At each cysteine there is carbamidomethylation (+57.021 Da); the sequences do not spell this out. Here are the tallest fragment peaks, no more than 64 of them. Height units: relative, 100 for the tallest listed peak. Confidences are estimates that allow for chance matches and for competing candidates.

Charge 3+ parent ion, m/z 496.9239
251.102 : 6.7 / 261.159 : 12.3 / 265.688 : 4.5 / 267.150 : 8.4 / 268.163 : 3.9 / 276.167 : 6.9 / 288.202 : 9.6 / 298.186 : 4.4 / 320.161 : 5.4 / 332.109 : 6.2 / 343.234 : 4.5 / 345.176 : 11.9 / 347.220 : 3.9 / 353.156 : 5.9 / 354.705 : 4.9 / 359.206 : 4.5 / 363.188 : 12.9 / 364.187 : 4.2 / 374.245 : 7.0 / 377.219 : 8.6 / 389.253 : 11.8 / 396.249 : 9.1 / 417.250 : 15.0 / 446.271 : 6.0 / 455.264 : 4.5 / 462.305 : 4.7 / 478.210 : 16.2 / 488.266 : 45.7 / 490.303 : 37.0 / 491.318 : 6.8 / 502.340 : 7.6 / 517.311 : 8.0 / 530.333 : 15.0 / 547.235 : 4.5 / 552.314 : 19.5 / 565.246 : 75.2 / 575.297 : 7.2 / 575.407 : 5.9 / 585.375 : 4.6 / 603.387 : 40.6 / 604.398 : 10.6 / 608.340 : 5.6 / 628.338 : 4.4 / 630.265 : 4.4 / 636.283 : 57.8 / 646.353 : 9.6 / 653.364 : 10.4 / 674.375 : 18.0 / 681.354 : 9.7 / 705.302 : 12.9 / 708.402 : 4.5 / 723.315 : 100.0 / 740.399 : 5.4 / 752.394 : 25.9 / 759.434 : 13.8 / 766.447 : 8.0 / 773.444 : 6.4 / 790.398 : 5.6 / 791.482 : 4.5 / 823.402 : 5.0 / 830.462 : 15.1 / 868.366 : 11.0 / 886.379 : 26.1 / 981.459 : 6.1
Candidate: TKFILYSASDESK (99%)
PTMs: none
Matched intensity: 58%
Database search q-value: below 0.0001
Source protein: Response regulator (MXAN_0732, Q1DEC5)
Organism: Myxococcus xanthus
Order not fixed by the main ion series: T1-F3, E11-K13
Ions assigned: 251.10: int(YS) | 261.16: int(FI) | 332.11: int(SDE) | 345.18: y3-H2O | 353.16: y7-H2O++ | 359.21: b3-H2O | 363.19: y3 | 364.19: int(LYS) | 374.25: int(FIL) | 377.22: b3 | 389.25: int(KFI) | 462.31: a4 | 478.21: y4 | 490.30: b4 | 502.34: int(KFIL) | 547.24: y5-H2O | 565.25: y5 | 585.38: b5-H2O | 603.39: b5 | 636.28: y6 | 705.30: y7-H2O | 723.32: y7 | 766.45: b6 | 868.37: y8-H2O | 886.38: y8 | 981.46: y9-H2O
Probably co-isolated: YGVVELDAK (2+, m/z 497.27): 320.16: b3 | 674.38: y6 | 773.44: y7 | 830.46: y8

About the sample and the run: Material from Myxococcus xanthus DK 1622 was analysed. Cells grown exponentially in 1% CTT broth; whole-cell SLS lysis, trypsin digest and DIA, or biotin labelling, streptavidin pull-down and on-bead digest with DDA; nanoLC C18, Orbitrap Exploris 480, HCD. Sample conditions: strain: DK1622 background; material: cells. Peptides were generated by digestion with trypsin. MS/MS on Orbitrap Exploris 480, fragmentation by HCD.